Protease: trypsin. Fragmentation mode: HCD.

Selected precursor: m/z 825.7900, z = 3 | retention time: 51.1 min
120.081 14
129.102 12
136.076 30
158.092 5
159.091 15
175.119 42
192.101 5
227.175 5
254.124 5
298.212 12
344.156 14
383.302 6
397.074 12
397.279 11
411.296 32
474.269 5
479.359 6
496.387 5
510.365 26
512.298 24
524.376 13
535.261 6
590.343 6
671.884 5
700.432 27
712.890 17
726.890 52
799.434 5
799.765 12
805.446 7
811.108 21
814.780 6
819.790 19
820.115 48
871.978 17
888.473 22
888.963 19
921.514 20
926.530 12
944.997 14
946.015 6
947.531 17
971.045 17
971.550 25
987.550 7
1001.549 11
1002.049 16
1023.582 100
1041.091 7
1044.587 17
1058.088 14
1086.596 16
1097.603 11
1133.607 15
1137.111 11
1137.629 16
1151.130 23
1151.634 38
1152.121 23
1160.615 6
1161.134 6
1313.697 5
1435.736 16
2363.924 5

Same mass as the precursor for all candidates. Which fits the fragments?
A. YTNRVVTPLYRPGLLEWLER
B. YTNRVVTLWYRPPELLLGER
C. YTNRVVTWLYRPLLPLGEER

B, that is, YTNRVVTLWYRPPELLLGER.

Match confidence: very strong
Peak identities:
175.119  y1
474.269  y4
700.432  y6
926.530  y8
1023.582  y9
512.298  y9++
590.343  y10++
671.884  y11++
871.978  y14++
921.514  y15++
971.045  y16++
535.261  b4
947.531  b8
1133.607  b9
726.890  b11++
888.473  b14++
944.997  b15++
1001.549  b16++
1058.088  b17++
1086.596  b18++
1151.130  b19++
158.092  y1-NH3
344.156  y3-NH3
1097.603  y18-NH3++
1435.736  b11-NH3
819.790  prec-H2O+++
820.115  prec-NH3+++
227.175  internal LL
397.279  internal LLLG
136.076  Imm-Y
159.091  Imm-W
971.550  y16++ 13C
1002.049  b16++ 13C
1151.634  b19++ 13C